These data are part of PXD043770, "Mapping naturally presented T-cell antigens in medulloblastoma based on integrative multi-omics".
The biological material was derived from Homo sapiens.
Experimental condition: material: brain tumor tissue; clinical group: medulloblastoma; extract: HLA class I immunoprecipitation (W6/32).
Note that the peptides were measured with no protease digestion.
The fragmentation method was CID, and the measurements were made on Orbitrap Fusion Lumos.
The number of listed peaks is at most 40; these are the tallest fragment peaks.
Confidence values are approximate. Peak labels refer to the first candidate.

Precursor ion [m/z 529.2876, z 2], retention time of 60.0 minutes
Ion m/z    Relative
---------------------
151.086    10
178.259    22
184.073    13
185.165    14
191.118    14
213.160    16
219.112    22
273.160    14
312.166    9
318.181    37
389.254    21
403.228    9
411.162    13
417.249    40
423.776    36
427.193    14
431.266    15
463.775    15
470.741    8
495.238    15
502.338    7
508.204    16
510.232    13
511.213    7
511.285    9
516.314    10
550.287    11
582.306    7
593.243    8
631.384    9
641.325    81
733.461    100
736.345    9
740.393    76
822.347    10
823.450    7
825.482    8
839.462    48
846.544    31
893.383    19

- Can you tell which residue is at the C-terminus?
  Valine, V.

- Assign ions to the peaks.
  - 641.33: y(6)
- 740.39: y(7)
- 839.46: y(8)
- 417.25: b(4)
- 318.18: b(3)
- 219.11: b(2)
- 389.25: a(4)
- 213.16: VI internal
- 427.19: y(4)
- 191.12: a(2)
- 185.17: VI-CO internal
- 510.23: y(5)-H2O
- 411.16: TDGH internal
- 631.38: b(6)
- 312.17: y(3)

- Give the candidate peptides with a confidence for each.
  FAVVITDGHV [0.99]

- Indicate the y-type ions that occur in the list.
  y3, y4, y6, y7 and y8.

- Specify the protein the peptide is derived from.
  Collagen alpha-2(VI) chain (COL6A2, P12110), residues 156 to 165.

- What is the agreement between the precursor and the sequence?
  The theoretical value, m/z 529.2875, yields a relative error of +0.2 ppm.